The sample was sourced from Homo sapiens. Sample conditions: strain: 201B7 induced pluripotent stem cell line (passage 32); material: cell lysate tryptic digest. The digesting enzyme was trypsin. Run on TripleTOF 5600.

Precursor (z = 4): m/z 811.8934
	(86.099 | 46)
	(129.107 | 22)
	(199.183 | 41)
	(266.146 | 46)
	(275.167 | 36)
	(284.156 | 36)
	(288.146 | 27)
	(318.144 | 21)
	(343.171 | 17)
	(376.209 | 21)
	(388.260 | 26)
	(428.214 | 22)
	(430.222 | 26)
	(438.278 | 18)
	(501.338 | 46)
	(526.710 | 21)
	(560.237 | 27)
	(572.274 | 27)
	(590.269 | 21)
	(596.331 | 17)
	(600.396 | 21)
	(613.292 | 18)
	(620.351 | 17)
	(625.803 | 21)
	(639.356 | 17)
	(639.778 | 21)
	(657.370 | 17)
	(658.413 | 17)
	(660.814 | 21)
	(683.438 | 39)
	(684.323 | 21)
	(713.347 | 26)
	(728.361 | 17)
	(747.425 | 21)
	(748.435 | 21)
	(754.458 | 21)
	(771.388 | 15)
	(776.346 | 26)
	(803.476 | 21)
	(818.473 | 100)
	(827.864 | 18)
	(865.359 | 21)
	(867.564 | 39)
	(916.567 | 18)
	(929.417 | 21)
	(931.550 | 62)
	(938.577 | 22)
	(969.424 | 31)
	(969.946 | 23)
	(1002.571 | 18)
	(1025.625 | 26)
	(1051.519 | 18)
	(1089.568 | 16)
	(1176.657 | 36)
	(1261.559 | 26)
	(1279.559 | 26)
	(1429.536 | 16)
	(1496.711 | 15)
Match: ILC(+57.02)QDNPSHNVFC(+57.02)SPVSISSALAM(+15.99)VLLGAK - fairly confident
Modified residues: carbamidomethylation on C3, carbamidomethylation on C13 and oxidation on M24; Molecular formula: C140H230N38O44S3; Monoisotopic mass: 3243.6090 Da; Mass error: -19.9 ppm; Intensity explained: 50%; Backbone bonds with an ion: 9 of 29; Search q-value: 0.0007; Protein: Serpin B9 (SERPINB9, P50453); Position in protein: 18-47; Organism: Homo sapiens; Neutral mass: 3243.544 Da; Residues whose order the peaks leave open: I1-N10, V11-I18, S19-A21, G28-K30
Ions assigned:
275.167 y3 +GAK
388.260 y4 +L
501.338 y5 +L
600.396 y6 +V
747.425 y7 +M(+15.99)
818.473 y8 +A
931.550 y9 +L
1176.657 y12 +SSA
590.269 b10 2+
683.438 y7-CH4SO
867.564 y9-CH4SO
1025.625 y11-CH4SO
1261.559 b11-NH3
827.864 b14-H2O 2+
969.424 b17-H2O 2+
969.946 b17-NH3 2+
199.183 a2
266.146 int. SPV-H2O
284.156 int. SPV
318.144 int. AM(+15.99)V
86.099 imm L/I